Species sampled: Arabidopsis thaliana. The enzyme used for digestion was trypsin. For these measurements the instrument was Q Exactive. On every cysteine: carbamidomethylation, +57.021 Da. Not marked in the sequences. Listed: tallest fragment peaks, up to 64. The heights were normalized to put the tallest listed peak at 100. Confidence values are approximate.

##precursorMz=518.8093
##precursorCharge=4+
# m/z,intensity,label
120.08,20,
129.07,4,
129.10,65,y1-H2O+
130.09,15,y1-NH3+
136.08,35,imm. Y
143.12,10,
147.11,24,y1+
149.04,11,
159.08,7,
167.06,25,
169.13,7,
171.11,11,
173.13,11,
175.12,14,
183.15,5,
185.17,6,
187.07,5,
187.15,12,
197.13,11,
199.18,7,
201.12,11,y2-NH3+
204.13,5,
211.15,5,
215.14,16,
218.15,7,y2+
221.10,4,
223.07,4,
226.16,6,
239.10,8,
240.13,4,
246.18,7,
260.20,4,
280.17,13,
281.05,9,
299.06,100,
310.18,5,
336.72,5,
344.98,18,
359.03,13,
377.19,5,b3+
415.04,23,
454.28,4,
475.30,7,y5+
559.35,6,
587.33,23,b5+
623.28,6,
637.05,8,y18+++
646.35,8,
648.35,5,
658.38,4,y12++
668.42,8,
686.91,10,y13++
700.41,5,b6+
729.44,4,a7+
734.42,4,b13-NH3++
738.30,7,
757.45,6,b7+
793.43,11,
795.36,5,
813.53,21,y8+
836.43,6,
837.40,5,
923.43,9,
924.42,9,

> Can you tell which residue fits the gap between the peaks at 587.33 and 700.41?
Measured gap 113.08 versus residue mass 113.08: a match to leucine or isoleucine (L/I).

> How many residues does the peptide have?
It contains 19 residues.

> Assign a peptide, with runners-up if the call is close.
YGRPLLGCTIKPKLGLSAK (confident)

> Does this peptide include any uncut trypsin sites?
1 missed, following K13.